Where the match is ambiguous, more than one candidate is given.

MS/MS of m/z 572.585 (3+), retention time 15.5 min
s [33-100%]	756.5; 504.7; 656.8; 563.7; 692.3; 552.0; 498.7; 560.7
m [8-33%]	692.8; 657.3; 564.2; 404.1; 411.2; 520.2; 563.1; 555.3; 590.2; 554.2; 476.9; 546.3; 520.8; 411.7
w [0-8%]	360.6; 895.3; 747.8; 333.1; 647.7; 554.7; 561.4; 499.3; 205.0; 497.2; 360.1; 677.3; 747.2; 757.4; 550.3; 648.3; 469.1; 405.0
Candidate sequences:
1) TCQAWSSMTPHSHSR | 99%
PTMs: none | Molecular formula: C70H106N24O23S2 | Theoretical neutral mass: 1714.7304 Da | Explained intensity: 66% | Bond coverage: 8 of 14 | Order not shown by the fragments: T1-C2, P10-R15
Interpreted peaks: 205.0: b2; 333.1: b3; 360.6: y6++; 404.1: b4; 405.0: b4 isotope; 411.2: y7++; 469.1: y4-NH3; 476.9: y8++; 498.7: b9++; 504.7: y13+++; 520.2: y9++; 554.7: y10-H2O++; 563.7: y10++; 590.2: b5; 656.8: y11++; 677.3: b6; 692.3: y12++; 756.5: y13++; 895.3: b8

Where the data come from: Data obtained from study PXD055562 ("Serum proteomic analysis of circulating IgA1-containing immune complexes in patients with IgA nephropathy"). Sampled organism(s): Homo sapiens. enzyme=trypsin. MS used: LTQ Orbitrap Velos. Fragment m/z values are accurate only to about 0.5.